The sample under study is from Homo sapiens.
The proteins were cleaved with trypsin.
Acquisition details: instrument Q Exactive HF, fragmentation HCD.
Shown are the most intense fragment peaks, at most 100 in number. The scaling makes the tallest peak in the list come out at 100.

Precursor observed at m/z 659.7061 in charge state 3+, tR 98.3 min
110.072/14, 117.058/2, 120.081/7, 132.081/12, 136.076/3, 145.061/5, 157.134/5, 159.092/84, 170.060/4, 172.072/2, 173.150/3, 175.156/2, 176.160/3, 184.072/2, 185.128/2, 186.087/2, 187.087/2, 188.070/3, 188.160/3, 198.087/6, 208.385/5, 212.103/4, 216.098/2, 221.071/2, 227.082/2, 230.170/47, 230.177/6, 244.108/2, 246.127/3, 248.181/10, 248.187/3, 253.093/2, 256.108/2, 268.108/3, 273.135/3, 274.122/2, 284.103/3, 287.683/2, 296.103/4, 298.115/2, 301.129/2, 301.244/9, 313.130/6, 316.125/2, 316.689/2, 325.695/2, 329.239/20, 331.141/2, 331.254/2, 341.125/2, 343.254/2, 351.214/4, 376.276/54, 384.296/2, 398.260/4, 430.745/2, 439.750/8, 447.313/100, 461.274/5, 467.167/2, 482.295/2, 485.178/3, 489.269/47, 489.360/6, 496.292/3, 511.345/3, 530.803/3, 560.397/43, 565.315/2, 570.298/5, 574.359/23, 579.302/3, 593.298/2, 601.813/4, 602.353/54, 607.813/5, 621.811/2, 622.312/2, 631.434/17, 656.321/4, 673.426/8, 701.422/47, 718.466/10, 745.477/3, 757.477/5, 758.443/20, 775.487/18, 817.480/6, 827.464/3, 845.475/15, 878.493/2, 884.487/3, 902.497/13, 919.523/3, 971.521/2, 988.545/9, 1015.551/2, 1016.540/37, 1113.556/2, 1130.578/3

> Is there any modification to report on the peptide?
Modified: yes (a TMT 6/10/11-plex tag on the N-terminus, carbamidomethylation on C2 and a TMT 6/10/11-plex tag on K15).

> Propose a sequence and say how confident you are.
(+229.16)-VC(+57.02)IVGSGNWGSAIAK(+229.16)
How sure: 0.99

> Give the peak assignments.
int(GS) 145.061, int(AI-CO) 157.134, imm. W 159.092, int(GN) 172.072, int(AI) 185.128, int(GSA-H2O) 198.087, int(GSA) 216.098, tag ion 230.170, int(WG) 244.108, int(C(+57.02)I-CO) 246.127, int(NW-CO) 273.135, int(C(+57.02)I) 274.122, int(NW) 301.129, a1 301.244, int(WGS-H2O) 313.130, int(GSGN) 316.125, b1 329.239, int(WGS) 331.141, y1 376.276, y2 447.313, a2 461.274, b2 489.269, y3 560.397, a3 574.359, b3 602.353, y4 631.434, a4 673.426, b4 701.422, y5 718.466, y6-H2O 757.477, b5 758.443, y6 775.487, a6 817.480, b6-H2O 827.464, b6 845.475, b7-H2O 884.487, b7 902.497, a8 988.545, b8 1016.540